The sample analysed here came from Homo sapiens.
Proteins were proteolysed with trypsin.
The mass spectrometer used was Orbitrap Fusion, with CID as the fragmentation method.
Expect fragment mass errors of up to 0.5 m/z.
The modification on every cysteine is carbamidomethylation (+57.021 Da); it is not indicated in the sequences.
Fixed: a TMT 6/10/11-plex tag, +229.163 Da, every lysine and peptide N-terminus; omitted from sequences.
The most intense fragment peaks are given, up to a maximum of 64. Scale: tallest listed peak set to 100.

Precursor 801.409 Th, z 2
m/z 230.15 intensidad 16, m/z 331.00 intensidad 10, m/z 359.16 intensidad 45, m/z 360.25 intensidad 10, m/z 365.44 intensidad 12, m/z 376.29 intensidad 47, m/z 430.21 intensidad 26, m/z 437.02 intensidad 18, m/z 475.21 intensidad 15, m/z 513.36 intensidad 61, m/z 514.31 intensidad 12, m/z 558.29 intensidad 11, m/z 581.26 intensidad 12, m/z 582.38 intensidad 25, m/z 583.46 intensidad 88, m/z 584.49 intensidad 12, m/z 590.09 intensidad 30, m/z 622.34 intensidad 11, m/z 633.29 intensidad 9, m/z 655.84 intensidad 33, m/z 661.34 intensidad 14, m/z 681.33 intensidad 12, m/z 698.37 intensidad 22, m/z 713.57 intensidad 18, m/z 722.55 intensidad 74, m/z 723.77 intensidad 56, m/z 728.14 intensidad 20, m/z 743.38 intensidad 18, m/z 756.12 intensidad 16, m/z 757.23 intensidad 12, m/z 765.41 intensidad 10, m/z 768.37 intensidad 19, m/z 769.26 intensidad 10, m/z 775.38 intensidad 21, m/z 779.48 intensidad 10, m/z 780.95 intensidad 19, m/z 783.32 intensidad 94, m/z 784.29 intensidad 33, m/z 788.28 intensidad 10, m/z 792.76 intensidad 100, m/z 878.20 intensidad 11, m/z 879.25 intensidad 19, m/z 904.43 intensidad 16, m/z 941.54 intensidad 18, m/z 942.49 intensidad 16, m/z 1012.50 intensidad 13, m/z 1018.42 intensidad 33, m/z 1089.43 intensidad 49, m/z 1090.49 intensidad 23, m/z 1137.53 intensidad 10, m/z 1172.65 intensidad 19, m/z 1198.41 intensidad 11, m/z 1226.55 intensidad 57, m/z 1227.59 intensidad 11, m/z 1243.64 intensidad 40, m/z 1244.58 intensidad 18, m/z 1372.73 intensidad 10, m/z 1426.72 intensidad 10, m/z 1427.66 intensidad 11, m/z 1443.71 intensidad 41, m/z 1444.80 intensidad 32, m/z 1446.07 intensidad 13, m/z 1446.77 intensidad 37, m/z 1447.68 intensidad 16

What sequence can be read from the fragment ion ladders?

Taking the precursor at m/z 801.409 with its charge of 2+, we get a neutral mass of 1600.803 Da.

Series: y; read from: C-terminus; start: water plus a proton (19.018):
y1 376.29: +357.27 = K(+229.16)
y2 513.36: +137.07 = H
y4 698.37: +185.01 = a gap, perhaps A + N, or G + Q
y6 941.54: +243.17 = a gap, perhaps D + Q, or E + N, or G + W, or R + S
y7 1012.50: +70.96 = A
y8 1172.65: +160.15 = C(+57.02)
y9 1243.64: +70.99 = A
From: last y ion; to: whole peptide (MH+); difference: 358.17 = E with the terminal +229.16

b ions: N-terminus first, starting mass one proton (1.007):
b1 359.16: +358.15 = E with the terminal +229.16
b2 430.21: +71.05 = A
b4 661.34: +231.13 = a gap, perhaps A + C(+57.02)
b5 775.38: +114.04 = N
b6 904.43: +129.05 = E
b7 1018.42: +113.99 = N
b8 1089.43: +71.01 = A
b9 1226.55: +137.12 = H
Interval from the last b ion to the full peptide (MH+ less H2O): 357.25 = K(+229.16)

The matching sequence is EACANENAHK, which has a calculated mass of 1600.803 Da.

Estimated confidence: 99%
Marked peaks: {"376.29": "y1", "513.36": "y2", "698.37": "y4", "941.54": "y6", "1012.50": "y7", "1172.65": "y8", "1243.64": "y9", "622.34": "y9^2", "359.16": "b1", "430.21": "b2", "661.34": "b4", "775.38": "b5", "904.43": "b6", "1018.42": "b7", "1089.43": "b8", "1226.55": "b9", "681.33": "y4-NH3", "633.29": "a4", "792.76": "prec-H2O^2", "360.25": "b1 M+1", "514.31": "y2 M+1", "1090.49": "b8 M+1", "1227.59": "b9 M+1", "1244.58": "y9 M+1"}